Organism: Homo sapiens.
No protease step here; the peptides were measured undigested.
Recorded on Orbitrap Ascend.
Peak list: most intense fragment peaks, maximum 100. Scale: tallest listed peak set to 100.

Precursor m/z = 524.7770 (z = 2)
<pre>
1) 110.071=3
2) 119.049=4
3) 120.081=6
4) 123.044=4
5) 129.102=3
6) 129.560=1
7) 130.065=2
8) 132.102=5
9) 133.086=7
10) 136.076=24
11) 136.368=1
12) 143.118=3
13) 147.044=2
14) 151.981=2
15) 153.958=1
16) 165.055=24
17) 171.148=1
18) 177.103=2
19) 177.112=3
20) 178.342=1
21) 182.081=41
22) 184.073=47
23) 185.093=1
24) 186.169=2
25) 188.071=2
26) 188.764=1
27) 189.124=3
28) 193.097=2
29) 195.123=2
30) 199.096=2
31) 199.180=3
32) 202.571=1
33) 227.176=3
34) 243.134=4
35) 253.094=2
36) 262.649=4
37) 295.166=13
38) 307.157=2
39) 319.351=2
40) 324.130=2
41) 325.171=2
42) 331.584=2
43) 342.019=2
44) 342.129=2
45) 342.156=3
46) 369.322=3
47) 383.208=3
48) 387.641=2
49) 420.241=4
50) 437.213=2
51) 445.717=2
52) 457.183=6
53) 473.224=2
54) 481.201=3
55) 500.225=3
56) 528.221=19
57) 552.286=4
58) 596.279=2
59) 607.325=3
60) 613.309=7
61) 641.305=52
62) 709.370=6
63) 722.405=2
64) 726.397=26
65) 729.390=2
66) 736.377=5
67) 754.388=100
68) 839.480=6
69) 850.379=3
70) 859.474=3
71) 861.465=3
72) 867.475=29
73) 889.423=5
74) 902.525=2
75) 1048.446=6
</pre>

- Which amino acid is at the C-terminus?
  That is tyrosine (Y).

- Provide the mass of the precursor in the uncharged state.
  By the relation M = (m/z − 1.00728) × 2, M is 1047.539 Da.

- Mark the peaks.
  immonium H at 110.071 | immonium F at 120.081 | immonium Y at 136.076 | a2+ at 177.103 | y1+ at 182.081 | int. IL-CO at 199.180 | int. IL at 227.176 | int. HD at 253.094 | y2+ at 295.166 | int. HDA at 324.130 | b3+ at 342.156 | int. HDAI at 437.213 | b4+ at 457.183 | a5+ at 500.225 | b5+ at 528.221 | a6+ at 613.309 | b6+ at 641.305 | a7+ at 726.397 | b7-H2O+ at 736.377 | b7+ at 754.388 | a8+ at 839.480 | b8+ at 867.475

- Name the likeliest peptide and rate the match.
  GFHDAILLY
Probability: 0.99

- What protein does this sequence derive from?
  Atrial natriuretic peptide receptor 3 (NPR3, P17342), residues 360 to 368.

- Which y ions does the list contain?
  y1 and y2.